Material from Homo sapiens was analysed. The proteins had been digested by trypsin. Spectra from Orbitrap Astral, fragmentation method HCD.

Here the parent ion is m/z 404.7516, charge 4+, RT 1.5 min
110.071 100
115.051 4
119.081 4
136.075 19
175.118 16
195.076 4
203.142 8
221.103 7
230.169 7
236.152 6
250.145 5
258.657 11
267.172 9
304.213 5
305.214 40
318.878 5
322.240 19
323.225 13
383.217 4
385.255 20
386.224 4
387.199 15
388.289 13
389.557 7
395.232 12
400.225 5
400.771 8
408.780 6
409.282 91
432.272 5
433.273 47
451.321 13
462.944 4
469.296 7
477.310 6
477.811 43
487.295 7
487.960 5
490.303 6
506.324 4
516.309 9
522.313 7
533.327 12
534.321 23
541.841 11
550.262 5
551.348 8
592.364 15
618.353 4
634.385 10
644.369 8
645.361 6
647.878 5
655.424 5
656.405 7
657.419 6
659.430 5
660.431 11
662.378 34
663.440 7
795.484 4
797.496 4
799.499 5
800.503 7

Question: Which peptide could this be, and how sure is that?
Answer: [TMTpro]-QTQHPIRK[TMTpro], probability 99%

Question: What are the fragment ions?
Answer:
110.071	Imm-H
203.142	y2+++
304.213	y2++
305.214	intact tag
318.878	y5+++
400.225	b4++
400.771	y4-NH3++
409.282	y4++
433.273	b1
451.321	y1
469.296	y5-NH3++
477.811	y5++
506.324	a2
516.309	b2-H2O
533.327	y6-NH3++
534.321	b2
541.841	y6++
592.364	y7++
634.385	a3
644.369	b3-H2O
662.378	b3

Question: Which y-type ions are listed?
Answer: y1, y2, y4, y5, y6 and y7.

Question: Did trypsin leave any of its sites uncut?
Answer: Missed cleavage count: 1; located after R7.